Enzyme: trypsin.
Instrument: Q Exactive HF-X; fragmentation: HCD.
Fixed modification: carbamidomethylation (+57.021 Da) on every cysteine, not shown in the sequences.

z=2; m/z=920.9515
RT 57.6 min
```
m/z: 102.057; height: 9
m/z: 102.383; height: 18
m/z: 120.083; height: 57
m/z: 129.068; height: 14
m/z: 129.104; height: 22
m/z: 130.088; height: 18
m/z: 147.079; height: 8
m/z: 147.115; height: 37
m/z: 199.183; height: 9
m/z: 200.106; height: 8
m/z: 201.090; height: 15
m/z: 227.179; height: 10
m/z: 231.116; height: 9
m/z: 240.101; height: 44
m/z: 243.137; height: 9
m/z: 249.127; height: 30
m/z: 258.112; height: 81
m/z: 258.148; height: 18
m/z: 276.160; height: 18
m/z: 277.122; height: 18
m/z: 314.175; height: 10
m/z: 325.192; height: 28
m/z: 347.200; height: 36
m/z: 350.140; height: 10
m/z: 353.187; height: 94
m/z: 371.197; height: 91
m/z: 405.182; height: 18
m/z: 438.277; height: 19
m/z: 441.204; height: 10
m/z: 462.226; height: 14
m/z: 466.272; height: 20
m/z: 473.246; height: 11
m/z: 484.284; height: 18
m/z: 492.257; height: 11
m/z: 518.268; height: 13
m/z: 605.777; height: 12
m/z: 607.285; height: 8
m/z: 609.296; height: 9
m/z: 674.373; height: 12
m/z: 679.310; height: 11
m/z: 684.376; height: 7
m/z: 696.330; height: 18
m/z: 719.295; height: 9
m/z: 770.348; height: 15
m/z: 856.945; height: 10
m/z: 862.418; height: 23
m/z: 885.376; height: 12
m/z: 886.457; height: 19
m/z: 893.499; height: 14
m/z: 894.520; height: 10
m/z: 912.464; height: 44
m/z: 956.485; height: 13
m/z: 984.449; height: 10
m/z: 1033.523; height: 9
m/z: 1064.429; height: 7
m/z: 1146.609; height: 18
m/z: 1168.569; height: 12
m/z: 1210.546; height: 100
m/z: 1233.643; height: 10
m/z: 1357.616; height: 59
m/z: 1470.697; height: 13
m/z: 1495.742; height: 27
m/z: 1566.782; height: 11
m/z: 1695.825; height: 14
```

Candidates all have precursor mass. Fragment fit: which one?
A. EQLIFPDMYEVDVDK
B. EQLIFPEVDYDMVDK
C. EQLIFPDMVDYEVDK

Candidate B. In terms of matched b and y ions, the counts are 9 for A, 14 for B and 9 for C.

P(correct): 99%
Peaks accounted for:
a1	102.057
Imm-F	120.083
y1-H2O	129.104
y1-NH3	130.088
y1	147.115
int. LI-CO	199.183
int. LI	227.179
b2-H2O	240.101
b2	258.112
b3-H2O	353.187
b3	371.197
int. PEVD	441.204
b4-H2O	466.272
int. FPEV	473.246
b4	484.284
y4	492.257
y10^2	605.777
y5	607.285
y11^2	679.310
int. PEVDYD	719.295
y6	770.348
y7	885.376
y8	984.449
y10	1210.546
y11	1357.616
y12	1470.697